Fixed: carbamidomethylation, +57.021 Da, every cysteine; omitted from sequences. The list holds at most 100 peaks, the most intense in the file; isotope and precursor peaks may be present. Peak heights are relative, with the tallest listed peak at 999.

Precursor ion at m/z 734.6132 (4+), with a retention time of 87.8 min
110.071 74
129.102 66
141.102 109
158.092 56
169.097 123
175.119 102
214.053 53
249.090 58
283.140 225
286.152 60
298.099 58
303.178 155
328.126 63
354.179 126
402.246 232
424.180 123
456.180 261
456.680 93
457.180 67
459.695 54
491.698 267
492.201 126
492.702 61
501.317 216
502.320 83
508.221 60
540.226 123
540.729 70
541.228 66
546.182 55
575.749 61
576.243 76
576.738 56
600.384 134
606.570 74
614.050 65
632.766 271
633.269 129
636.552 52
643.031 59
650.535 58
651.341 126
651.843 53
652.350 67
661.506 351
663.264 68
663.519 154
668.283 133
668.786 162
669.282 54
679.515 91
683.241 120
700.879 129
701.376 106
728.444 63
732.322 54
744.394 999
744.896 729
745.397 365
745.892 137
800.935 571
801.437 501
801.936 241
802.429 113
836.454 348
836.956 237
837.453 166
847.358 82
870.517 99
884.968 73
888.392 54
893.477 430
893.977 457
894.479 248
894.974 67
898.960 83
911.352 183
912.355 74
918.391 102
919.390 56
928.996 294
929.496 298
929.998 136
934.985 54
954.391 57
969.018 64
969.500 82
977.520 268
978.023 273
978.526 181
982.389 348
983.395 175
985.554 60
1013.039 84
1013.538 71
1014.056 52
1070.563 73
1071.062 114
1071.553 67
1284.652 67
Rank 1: TM(ox)HCHLDAPANAISVCRDAAQVVVAGR
Assignment confidence: confident
Modified residues: oxidation on M2
Formula: C120H199N41O39S3
Calculated mass: 2934.4011 Da
Precursor mass error: +7.7 ppm
Share of listed intensity explained: 86%
Cleavages seen: 21 of 26
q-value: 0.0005
Species: Homo sapiens
Measured neutral mass: 2934.424 Da
Residues the ladder does not order: T1-M2, H3-C4, C16-R17, A25-G26
Assignments: immonium H at 110.071 | internal-AP-CO at 141.102 | y1-NH3 at 158.092 | internal-AP at 169.097 | y1 at 175.119 | b2 at 249.090 | internal-PAN at 283.140 | y3-NH3 at 286.152 | internal-HC at 298.099 | y3 at 303.178 | internal-APAN at 354.179 | y4 at 402.246 | b7^2 at 456.180 | b7^2+i at 456.680 | b7^2+2i at 457.180 | b8^2 at 491.698 | b8^2+i at 492.201 | b8^2+2i at 492.702 | y5 at 501.317 | y5+i at 502.320 | b9^2 at 540.226 | b9^2+i at 540.729 | b9^2+2i at 541.228 | b4 at 546.182 | b10^2 at 575.749 | y6 at 600.384 | b11^2 at 632.766 | b11^2+i at 633.269 | y12^2 at 651.341 | y12^2+i at 651.843 | y12^2+2i at 652.350 | b12^2 at 668.283 | b12^2+i at 668.786 | b5 at 683.241 | y13^2 at 700.879 | y13^2+i at 701.376 | y7 at 728.444 | b6-CH4SO at 732.322 | y14^2 at 744.394 | y14^2+i at 744.896 | y14^2+2i at 745.397 | y14^2+3i at 745.892 | y15^2 at 800.935 | y15^2+i at 801.437 | y15^2+2i at 801.936 | y16^2 at 836.454 | y16^2+i at 836.956 | y16^2+2i at 837.453 | b7-CH4SO at 847.358 | y9 at 870.517 | y17-NH3^2 at 884.968 | y17^2 at 893.477 | y17^2+i at 893.977 | y17^2+2i at 894.479 | y17^2+3i at 894.974 | b7 at 911.352 | b7+i at 912.355 | b8-CH4SO at 918.391 | b8-CH4SO+i at 919.390 | y18^2 at 928.996 | y18^2+i at 929.496 | y18^2+2i at 929.998 | a8 at 954.391 | y19^2 at 977.520 | y19^2+i at 978.023 | y19^2+2i at 978.526 | b8 at 982.389 | b8+i at 983.395 | y10 at 985.554 | y20^2 at 1013.039 | y20^2+i at 1013.538 | y21^2 at 1070.563 | y21^2+i at 1071.062 | y12-NH3 at 1284.652

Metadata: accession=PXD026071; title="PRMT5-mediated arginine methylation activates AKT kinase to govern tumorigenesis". The biological source of the sample is Homo sapiens. Recorded for this sample: strain: HEK293T; material: cells; genotype: HA-AKT1 overexpression; time: 48 h post transfection; extract: HA immunoprecipitation, AKT1 gel band. Protein cleavage by trypsin. Which instrument and fragmentation? Orbitrap Fusion Lumos and HCD.